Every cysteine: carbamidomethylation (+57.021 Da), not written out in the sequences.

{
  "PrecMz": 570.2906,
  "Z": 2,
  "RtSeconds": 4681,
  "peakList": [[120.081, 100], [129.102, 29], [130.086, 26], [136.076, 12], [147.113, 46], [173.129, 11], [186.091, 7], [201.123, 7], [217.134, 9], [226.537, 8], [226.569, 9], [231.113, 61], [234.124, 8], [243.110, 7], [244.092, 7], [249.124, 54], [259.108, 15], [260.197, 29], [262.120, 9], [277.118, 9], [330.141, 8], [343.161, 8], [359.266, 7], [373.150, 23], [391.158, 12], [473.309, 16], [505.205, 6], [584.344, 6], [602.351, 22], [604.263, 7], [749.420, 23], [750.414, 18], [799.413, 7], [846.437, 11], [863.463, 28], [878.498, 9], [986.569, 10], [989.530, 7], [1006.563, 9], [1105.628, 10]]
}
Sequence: EFNFENVLK (high)
PTMs: none; Mass error: +0.7 ppm; Matched intensity: 70%; Organism: Fervidobacterium pennivorans; Measured neutral mass: 1138.567 Da
Matched peaks:
immonium F 120.08
y1-H2O 129.10
y1-NH3 130.09
y1 147.11
int FN-CO 234.12
int EN 244.09
a2 249.12
b2-H2O 259.11
y2 260.20
int FN 262.12
b2 277.12
int ENV 343.16
y3 359.27
b3-H2O 373.15
b3 391.16
y4 473.31
int NFEN 505.21
y5-H2O 584.34
y5 602.35
y6 749.42
y7-NH3 846.44
y7 863.46

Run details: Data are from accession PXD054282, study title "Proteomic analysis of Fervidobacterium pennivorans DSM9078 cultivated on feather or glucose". Biological source: Fervidobacterium pennivorans DSM 9078. The sample: strain: DSM 9078; genome: CP003260. The protein sample was treated with trypsin for digestion. For these measurements the instrument was Orbitrap Exploris 480.